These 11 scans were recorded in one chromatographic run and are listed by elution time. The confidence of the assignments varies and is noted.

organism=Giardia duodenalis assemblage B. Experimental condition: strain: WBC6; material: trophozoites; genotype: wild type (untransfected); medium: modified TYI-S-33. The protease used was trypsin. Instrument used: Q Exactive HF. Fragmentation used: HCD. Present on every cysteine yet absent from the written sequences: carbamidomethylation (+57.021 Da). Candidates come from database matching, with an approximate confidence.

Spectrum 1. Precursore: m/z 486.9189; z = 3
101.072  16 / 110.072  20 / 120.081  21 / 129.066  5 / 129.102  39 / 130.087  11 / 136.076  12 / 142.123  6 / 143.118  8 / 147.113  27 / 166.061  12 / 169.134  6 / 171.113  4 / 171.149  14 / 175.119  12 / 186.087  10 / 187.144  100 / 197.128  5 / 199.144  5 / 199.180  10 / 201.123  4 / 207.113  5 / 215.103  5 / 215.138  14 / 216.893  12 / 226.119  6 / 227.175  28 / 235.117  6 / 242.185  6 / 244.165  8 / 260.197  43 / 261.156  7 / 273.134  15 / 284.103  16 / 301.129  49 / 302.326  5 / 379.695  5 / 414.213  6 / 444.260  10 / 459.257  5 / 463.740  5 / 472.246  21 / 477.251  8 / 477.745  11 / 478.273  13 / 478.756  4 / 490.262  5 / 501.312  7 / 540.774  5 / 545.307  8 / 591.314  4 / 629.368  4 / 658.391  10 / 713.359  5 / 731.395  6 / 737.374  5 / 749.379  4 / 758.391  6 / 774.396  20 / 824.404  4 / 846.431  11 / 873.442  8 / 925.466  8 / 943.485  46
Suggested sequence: TIYHPPGTTTQNK picked at isotope +1
Estimated probability: 99%
PTMs: none | Monoisotopic mass: 1456.7310 Da | Share of listed intensity explained: 44% | Bond coverage: 9 of 12 | Residues the ladder does not order: T1-I2, G7-T8, T10-Q11
Fragment assignments: imm(Q) = 101.072; imm(H) = 110.072; y1-H2O+ = 129.102; y1-NH3+ = 130.087; imm(Y) = 136.076; y1+ = 147.113; a2+ = 187.144; b2-H2O+ = 197.128; b2+ = 215.138; y2+ = 261.156; int. IYH = 414.213; y9++ = 472.246; y4+ = 490.262; y10++ = 540.774; y5+ = 591.314; y7+ = 749.379; y8+ = 846.431; y9-H2O+ = 925.466; y9+ = 943.485

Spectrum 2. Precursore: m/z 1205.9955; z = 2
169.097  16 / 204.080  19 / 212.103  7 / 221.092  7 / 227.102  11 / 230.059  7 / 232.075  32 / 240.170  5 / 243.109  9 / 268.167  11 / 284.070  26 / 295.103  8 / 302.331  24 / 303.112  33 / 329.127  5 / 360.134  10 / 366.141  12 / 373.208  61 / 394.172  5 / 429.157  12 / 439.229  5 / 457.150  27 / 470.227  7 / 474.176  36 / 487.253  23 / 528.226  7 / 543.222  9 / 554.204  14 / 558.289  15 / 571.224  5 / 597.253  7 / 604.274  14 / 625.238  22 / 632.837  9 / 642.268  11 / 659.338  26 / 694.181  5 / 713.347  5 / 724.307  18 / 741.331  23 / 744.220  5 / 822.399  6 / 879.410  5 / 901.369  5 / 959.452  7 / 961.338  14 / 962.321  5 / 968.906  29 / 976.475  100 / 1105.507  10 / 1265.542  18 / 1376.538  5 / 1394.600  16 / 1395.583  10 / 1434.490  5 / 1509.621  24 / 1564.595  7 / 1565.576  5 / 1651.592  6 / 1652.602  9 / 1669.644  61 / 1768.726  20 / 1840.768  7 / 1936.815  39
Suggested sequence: CAAGNPAVCDECEPGYTANPEK picked at isotope +1
Estimated probability: 99%
PTMs: only the fixed ones | Monoisotopic mass: 2408.9671 Da | Share of listed intensity explained: 80% | Bond coverage: 18 of 21 | Residues the ladder does not order: C1-A2, P20-K22
Fragment assignments: int. PA = 169.097; a2+ = 204.080; int. NP = 212.103; int. GY = 221.092; int. EP = 227.102; b2+ = 232.075; int. AGN = 243.109; int. PAV = 268.167; b3+ = 303.112; b4+ = 360.134; y3+ = 373.208; b5-NH3+ = 457.150; y4-NH3+ = 470.227; b5+ = 474.176; y4+ = 487.253; int. PAVCD = 543.222; b6-NH3+ = 554.204; y5+ = 558.289; b6+ = 571.224; int. PGYTAN = 604.274; b7-NH3+ = 625.238; b7+ = 642.268; y6+ = 659.338; b8-NH3+ = 724.307; b8+ = 741.331; y7+ = 822.399; y8+ = 879.410; b9+ = 901.369; y9-NH3+ = 959.452; y17++ = 968.906; y9+ = 976.475; y10+ = 1105.507; y11+ = 1265.542; y12+ = 1394.600; b13+ = 1434.490; y13+ = 1509.621; y14-NH3+ = 1652.602; y14+ = 1669.644; y15+ = 1768.726; y17+ = 1936.815

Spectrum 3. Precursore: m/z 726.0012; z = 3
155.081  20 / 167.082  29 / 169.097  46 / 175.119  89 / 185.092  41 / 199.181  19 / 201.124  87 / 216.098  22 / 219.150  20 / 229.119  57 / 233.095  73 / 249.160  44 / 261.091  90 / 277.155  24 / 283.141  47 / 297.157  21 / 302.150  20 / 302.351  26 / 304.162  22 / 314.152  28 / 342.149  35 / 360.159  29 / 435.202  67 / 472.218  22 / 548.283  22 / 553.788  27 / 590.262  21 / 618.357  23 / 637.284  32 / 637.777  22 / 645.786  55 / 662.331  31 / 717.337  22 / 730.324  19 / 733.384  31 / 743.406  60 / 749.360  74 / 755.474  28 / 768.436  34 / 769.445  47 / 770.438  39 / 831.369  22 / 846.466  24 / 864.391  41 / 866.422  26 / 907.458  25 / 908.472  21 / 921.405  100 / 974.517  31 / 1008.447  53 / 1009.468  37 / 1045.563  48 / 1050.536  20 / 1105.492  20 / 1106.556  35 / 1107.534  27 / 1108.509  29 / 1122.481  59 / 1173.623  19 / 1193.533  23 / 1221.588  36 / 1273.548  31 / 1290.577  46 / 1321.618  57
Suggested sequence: EM[+15.9949]VFTASTPANSGDSNIMER picked at isotope +3
Estimated probability: 75%
Next best: EMVFTASTP[+15.9949]ANSGDSNIMER picked at isotope +3 (15%)
The fragments leave the site open.
Fragment assignments (best match): y1+ = 175.119; int. PAN = 283.141; y2+ = 304.162; y3+ = 435.202; y4+ = 548.283; y12-NH3++ = 637.284; y12++ = 645.786; y5+ = 662.331; y6+ = 749.360; y7+ = 864.391; y8+ = 921.405; y9+ = 1008.447; y10+ = 1122.481; y11+ = 1193.533; y12-NH3+ = 1273.548; y12+ = 1290.577

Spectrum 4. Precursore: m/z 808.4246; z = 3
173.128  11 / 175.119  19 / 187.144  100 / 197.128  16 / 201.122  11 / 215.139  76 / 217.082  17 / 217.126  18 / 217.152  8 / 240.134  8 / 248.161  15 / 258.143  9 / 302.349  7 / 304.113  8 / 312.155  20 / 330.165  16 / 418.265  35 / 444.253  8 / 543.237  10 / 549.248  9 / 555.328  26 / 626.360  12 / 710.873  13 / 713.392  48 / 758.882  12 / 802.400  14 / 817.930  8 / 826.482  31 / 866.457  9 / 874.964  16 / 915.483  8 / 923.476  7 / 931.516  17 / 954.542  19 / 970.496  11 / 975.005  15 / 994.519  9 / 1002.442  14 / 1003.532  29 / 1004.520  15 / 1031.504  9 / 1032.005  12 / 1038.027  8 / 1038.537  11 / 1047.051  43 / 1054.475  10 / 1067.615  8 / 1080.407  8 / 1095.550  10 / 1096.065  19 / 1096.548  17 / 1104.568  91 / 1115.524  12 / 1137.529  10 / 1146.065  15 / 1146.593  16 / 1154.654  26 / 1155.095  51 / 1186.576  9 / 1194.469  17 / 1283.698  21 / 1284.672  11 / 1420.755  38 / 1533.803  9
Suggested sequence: ITDSGSLNTLHESLQISAHGITK picked at isotope +1
Estimated probability: 99%
PTMs: none | Monoisotopic mass: 2421.2500 Da | Share of listed intensity explained: 78% | Bond coverage: 19 of 22 | From protein: mitogen-activated protein kinase kinase (QR46_3761, A0A132NQG4) | Residues the ladder does not order: G5-S6, T9-L10, T22-K23
Fragment assignments: a2+ = 187.144; b2-H2O+ = 197.128; y4-NH3++ = 201.122; b2+ = 215.139; int. TD = 217.082; int. GSL-H2O = 240.134; y2+ = 248.161; int. GSL = 258.143; int. TDS = 304.113; b3-H2O+ = 312.155; b3+ = 330.165; y4+ = 418.265; b6-H2O+ = 543.237; y5+ = 555.328; y6+ = 626.360; y13++ = 710.873; y7+ = 713.392; parent-NH3+++ = 802.400; y15++ = 817.930; y8+ = 826.482; y16-NH3++ = 866.457; y16++ = 874.964; y17++ = 931.516; y9+ = 954.542; y19-H2O++ = 994.519; y19++ = 1003.532; b20++ = 1031.504; b20++ isotope = 1032.005; y20-NH3++ = 1038.537; y20++ = 1047.051; y10+ = 1067.615; y21-H2O++ = 1095.550; y21-NH3++ = 1096.065; y21++ = 1104.568; y22-H2O++ = 1146.065; y22-NH3++ = 1146.593; y11+ = 1154.654; y22++ = 1155.095; y12+ = 1283.698; y13+ = 1420.755

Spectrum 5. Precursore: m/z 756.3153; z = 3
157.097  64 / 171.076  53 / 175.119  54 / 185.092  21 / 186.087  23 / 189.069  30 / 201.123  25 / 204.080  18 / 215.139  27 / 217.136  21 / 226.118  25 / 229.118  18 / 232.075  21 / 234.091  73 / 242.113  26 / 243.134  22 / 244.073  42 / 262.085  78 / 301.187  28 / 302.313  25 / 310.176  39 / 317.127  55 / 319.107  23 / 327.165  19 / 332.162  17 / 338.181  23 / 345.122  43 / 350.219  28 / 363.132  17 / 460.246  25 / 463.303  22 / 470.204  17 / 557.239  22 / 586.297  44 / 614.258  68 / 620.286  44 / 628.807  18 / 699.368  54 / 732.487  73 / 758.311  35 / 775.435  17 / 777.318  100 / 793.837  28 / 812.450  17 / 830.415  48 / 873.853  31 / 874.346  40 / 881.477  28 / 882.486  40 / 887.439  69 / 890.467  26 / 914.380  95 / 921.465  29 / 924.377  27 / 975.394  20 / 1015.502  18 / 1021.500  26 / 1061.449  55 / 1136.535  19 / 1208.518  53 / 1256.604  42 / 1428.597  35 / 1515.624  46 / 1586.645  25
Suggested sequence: GVCTTCASGYFFHYGSCYK picked at isotope +2
Estimated probability: 99%
PTMs: only the fixed ones | Monoisotopic mass: 2263.9125 Da | Share of listed intensity explained: 37% | Bond coverage: 15 of 18 | Residues the ladder does not order: G1-V2, G9-Y10, Y18-K19
Fragment assignments: b2+ = 157.097; y2+ = 310.176; b3+ = 317.127; int. CAS = 319.107; int. CTT-H2O = 345.122; int. CTT = 363.132; y3+ = 470.204; y4+ = 557.239; y5+ = 614.258; y12++ = 758.311; y6+ = 777.318; y13++ = 793.837; y14++ = 873.853; y7+ = 914.380; y15++ = 924.377; y8+ = 1061.449; y9+ = 1208.518; y11+ = 1428.597; y12+ = 1515.624

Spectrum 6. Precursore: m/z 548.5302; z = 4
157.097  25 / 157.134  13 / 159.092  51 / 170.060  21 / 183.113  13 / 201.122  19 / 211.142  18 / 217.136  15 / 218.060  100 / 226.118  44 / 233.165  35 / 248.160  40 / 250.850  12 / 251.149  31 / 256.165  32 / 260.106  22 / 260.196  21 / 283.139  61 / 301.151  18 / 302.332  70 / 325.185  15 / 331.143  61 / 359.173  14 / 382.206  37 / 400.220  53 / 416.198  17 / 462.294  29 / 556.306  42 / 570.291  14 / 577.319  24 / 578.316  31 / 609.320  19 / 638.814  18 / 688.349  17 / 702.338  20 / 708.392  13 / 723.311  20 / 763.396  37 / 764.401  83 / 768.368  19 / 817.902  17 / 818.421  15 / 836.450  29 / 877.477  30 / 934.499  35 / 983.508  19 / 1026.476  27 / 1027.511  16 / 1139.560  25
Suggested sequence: GDKVGVVCVHLFRPFCGDK picked at isotope +1
Estimated probability: 99%
PTMs: only the fixed ones | Monoisotopic mass: 2189.0874 Da | Share of listed intensity explained: 30% | Bond coverage: 9 of 18 | Residues the ladder does not order: G1-K3, G5-V6, F12-R13, P14-K19
Fragment assignments: int. VGV = 256.165; b3-H2O+ = 283.139; b3+ = 301.151; int. VVC = 359.173; b4-H2O+ = 382.206; b4+ = 400.220; int. GVVC = 416.198; b6+ = 556.306; y9++ = 570.291; y10++ = 638.814; y11++ = 688.349; y6+ = 723.311; y12++ = 768.368; y13++ = 817.902; y8+ = 1026.476; y9+ = 1139.560

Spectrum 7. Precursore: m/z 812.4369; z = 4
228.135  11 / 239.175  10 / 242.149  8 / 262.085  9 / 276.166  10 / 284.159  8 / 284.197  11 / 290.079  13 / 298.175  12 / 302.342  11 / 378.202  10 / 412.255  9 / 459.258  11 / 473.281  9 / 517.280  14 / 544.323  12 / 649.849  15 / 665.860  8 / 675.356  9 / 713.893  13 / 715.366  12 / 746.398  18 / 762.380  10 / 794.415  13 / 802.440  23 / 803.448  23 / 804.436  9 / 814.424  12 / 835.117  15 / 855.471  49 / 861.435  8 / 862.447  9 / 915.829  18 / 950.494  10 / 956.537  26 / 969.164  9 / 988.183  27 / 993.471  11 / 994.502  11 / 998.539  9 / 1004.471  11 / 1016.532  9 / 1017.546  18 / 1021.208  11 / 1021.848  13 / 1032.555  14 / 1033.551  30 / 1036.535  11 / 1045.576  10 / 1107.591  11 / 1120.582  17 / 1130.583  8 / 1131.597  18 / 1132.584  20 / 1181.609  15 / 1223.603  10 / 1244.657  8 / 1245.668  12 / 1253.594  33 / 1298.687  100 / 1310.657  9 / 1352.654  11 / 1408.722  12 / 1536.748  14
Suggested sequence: IAVGCEIVRPPQTDPSVKPGTSPIAMAAGGIR picked at isotope +1
Estimated probability: 90%
PTMs: only the fixed ones | Monoisotopic mass: 3244.7060 Da | Share of listed intensity explained: 41% | Bond coverage: 14 of 31 | Residues the ladder does not order: I1-A2, E6-I7, V8-R9, P10-D14, P15-V17, P19-S22, P23-I24, A28-R32
Fragment assignments: int. AVG = 228.135; int. PSV = 284.159; b3+ = 284.197; int. SPI = 298.175; int. PSVK = 412.255; y5+ = 473.281; y6+ = 544.323; y14++ = 649.849; y7+ = 675.356; y15++ = 713.893; y8+ = 746.398; y25+++ = 835.117; y18++ = 855.471; y27+++ = 915.829; y10+ = 956.537; y28+++ = 969.164; y29+++ = 988.183; b9+ = 998.539; y30+++ = 1021.208; y14+ = 1298.687

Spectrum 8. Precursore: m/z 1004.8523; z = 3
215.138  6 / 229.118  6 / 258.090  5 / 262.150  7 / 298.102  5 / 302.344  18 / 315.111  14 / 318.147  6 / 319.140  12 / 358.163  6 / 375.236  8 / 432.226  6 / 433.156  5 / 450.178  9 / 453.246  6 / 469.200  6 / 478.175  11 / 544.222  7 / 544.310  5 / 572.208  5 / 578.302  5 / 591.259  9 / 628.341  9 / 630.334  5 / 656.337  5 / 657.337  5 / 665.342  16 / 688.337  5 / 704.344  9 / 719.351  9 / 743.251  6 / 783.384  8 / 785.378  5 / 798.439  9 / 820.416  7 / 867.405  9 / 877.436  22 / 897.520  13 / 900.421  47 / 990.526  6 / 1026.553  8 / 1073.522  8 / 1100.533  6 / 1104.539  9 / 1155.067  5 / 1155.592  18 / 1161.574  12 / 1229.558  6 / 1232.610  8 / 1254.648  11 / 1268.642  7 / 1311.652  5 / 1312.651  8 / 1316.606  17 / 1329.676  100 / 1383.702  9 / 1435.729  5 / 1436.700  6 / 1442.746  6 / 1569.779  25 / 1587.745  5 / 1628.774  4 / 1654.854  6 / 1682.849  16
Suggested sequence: TRELQGLVEEVEGEIPAGNLGTQTDISR picked at isotope +1
Estimated probability: 99%
PTMs: none | Monoisotopic mass: 3010.5207 Da | Share of listed intensity explained: 54% | Bond coverage: 16 of 27 | Residues the ladder does not order: T1-Q5, G6-L7, G13-E14, G18-N19, T22-D25, S27-R28
Fragment assignments: int. VE = 229.118; y2+ = 262.150; y3+ = 375.236; int. PAGNL = 453.246; b10++ = 578.302; b5+ = 628.341; y13-H2O++ = 656.337; y13++ = 665.342; b14++ = 785.378; b7+ = 798.439; y7+ = 820.416; y8+ = 877.436; b8+ = 897.520; y9+ = 990.526; b9+ = 1026.553; y22-H2O++ = 1155.067; b10+ = 1155.592; y11+ = 1161.574; y12+ = 1232.610; b11+ = 1254.648; y13-H2O+ = 1311.652; y13-NH3+ = 1312.651; y13+ = 1329.676; b12+ = 1383.702; y14+ = 1442.746; b14+ = 1569.779; a15+ = 1654.854; b15+ = 1682.849

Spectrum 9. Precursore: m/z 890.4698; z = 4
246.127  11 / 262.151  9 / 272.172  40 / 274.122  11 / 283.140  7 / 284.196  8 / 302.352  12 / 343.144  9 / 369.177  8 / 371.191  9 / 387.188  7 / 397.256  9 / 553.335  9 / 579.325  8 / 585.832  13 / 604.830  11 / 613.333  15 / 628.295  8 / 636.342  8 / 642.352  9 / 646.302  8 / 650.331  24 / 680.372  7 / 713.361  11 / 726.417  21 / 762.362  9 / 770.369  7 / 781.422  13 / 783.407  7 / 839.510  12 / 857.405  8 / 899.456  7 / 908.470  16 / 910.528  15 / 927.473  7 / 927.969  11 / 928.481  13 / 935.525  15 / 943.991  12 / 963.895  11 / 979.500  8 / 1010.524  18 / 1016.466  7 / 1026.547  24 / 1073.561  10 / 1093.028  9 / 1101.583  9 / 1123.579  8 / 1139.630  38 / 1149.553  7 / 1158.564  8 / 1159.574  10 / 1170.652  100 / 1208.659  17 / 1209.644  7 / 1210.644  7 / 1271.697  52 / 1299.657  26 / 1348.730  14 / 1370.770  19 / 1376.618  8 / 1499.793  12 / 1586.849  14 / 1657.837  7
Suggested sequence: VAISESPKDVICISTAAGTASEVTPYAILTDHIK picked at isotope +1
Estimated probability: 99%
PTMs: only the fixed ones | Monoisotopic mass: 3556.8335 Da | Share of listed intensity explained: 60% | Bond coverage: 19 of 33 | Residues the ladder does not order: V1-I3, S4-D9, G18-A20, S21-E22, P25-Y26, T30-D31, H32-K34
Fragment assignments: int. IC-CO = 246.127; int. IC = 274.122; b3+ = 284.196; int. ASEV = 387.188; y3+ = 397.256; int. PKDVI = 553.335; y10++ = 585.832; y5+ = 613.333; y11++ = 636.342; b12++ = 650.331; int. PKDVIC = 713.361; y6+ = 726.417; y7+ = 839.510; y17-H2O++ = 899.456; y17++ = 908.470; y8+ = 910.528; b9+ = 927.473; b9+ isotope = 928.481; y18++ = 943.991; y19++ = 979.500; b10+ = 1026.547; y21++ = 1073.561; b11+ = 1139.630; y10+ = 1170.652; y11+ = 1271.697; b12+ = 1299.657; y12+ = 1370.770; b14+ = 1499.793; y14+ = 1586.849

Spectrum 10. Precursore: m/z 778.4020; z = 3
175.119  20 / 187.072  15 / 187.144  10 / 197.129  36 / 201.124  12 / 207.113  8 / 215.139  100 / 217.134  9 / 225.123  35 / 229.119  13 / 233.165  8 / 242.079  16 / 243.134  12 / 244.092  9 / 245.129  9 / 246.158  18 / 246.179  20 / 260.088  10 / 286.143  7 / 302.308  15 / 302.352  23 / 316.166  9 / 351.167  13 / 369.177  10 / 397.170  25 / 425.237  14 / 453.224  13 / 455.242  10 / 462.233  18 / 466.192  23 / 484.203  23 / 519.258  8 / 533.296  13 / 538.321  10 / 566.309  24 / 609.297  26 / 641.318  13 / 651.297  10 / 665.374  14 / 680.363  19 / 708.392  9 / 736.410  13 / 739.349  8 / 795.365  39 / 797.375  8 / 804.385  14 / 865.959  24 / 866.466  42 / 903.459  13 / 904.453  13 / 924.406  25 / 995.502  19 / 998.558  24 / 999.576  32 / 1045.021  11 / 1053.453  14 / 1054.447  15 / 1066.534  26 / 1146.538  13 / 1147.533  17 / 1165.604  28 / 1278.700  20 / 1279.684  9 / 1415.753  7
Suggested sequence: ELGDSVPFAHLVASEVFSAEVK picked at isotope +2
Estimated probability: 90%
PTMs: none | Monoisotopic mass: 2330.1794 Da | Share of listed intensity explained: 46% | Bond coverage: 10 of 21 | From protein: RuvB-like helicase (QR46_0436, A0A132NZS4) | Residues the ladder does not order: E1-L2, G3-V6, P7-A9, S14-V16, S18-E20, V21-K22
Fragment assignments: a2+ = 215.139; b2-H2O+ = 225.123; int. GDS-H2O = 242.079; b2+ = 243.134; y2+ = 246.179; int. GDS = 260.088; int. PFA = 316.166; b4-H2O+ = 397.170; int. PFAH = 453.224; b5-H2O+ = 484.203; y5+ = 533.296; int. PFAHL = 566.309; int. PFAHLV = 665.374; y6+ = 680.363; y13++ = 708.392; y16++ = 865.959; y16++ isotope = 866.466; y9+ = 995.502; y20++ = 1045.021; y10+ = 1066.534; y11+ = 1165.604; y12+ = 1278.700; y13+ = 1415.753

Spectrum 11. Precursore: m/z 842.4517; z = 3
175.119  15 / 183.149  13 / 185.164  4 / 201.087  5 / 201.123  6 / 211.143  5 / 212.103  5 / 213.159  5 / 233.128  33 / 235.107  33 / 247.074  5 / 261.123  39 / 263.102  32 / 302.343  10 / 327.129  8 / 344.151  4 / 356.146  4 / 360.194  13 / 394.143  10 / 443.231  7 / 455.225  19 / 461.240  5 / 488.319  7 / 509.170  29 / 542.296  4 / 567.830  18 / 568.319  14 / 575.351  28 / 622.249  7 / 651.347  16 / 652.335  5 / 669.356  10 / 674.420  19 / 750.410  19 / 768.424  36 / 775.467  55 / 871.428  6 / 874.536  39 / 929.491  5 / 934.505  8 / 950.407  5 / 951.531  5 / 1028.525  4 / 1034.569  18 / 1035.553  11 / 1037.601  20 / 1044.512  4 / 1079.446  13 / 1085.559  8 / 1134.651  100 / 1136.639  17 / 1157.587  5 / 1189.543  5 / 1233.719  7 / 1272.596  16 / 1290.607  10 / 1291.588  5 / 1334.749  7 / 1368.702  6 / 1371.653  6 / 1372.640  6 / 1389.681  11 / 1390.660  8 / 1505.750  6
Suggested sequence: DFMDIPNDKLTVPYVTVSSLLR picked at isotope +2
Estimated probability: 90%
PTMs: none | Monoisotopic mass: 2522.3091 Da | Share of listed intensity explained: 70% | Bond coverage: 13 of 21 | Residues the ladder does not order: D1-F2, P6-T11, S19-L21
Fragment assignments: y1+ = 175.119; int. IP-CO = 183.149; int. TV = 201.123; int. IP = 211.143; int. PN = 212.103; int. PY-CO = 233.128; a2+ = 235.107; int. MD = 247.074; int. PY = 261.123; b2+ = 263.102; int. PND = 327.129; int. VPY = 360.194; b3+ = 394.143; int. PNDK = 455.225; int. TVPY = 461.240; y4+ = 488.319; b4+ = 509.170; y10++ = 567.830; y5+ = 575.351; b5+ = 622.249; int. PNDKLT = 669.356; y6+ = 674.420; y7+ = 775.467; y8+ = 874.536; y17++ = 951.531; y9+ = 1037.601; y10+ = 1134.651; y11+ = 1233.719; b11-H2O+ = 1272.596; b11+ = 1290.607; b12-H2O+ = 1371.653; b12-NH3+ = 1372.640; b12+ = 1389.681